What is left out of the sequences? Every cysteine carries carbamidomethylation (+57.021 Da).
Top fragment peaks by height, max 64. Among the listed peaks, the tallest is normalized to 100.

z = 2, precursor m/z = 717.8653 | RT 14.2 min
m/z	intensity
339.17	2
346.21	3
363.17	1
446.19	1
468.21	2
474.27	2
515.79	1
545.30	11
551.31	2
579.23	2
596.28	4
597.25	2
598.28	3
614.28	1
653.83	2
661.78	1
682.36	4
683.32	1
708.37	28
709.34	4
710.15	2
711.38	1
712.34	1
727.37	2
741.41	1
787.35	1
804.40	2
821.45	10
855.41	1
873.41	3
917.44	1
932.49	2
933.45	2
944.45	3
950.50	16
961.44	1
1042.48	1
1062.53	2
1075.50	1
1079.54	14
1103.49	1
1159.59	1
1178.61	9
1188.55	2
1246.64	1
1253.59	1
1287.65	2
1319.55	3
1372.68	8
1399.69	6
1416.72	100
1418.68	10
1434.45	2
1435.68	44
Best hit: QQVEQ(+0.98)IYAQQAK (confidence 0.99)
Monoisotopic mass: 1433.7151 Da
Precursor mass error: +0.7 ppm
Peak assignments: 339.17 = b3-NH3 | 346.21 = y3 | 468.21 = b4-NH3 | 474.27 = y4 | 545.30 = y5 | 596.28 = b5-H2O | 597.25 = b5-NH3 | 614.28 = b5 | 653.83 = y11²⁺ | 708.37 = y6 | 727.37 = b6 | 821.45 = y7 | 873.41 = b7-NH3 | 944.45 = b8-NH3 | 950.50 = y8 | 1062.53 = y9-NH3 | 1079.54 = y9 | 1178.61 = y10

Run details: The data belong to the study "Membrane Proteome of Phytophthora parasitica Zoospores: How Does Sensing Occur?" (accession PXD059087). The sample material stems from Phytophthora nicotianae. Sample details: material: zoospore flagella membrane fraction; time: zoospore stage; medium: V8 liquid medium, then 2% water agar for 7 days, zoospores released in water; extract: membrane-enriched (Mem-PER), SDS-PAGE gel band in-gel tryptic digest. Digested with trypsin. The instrument in this experiment was timsTOF Pro.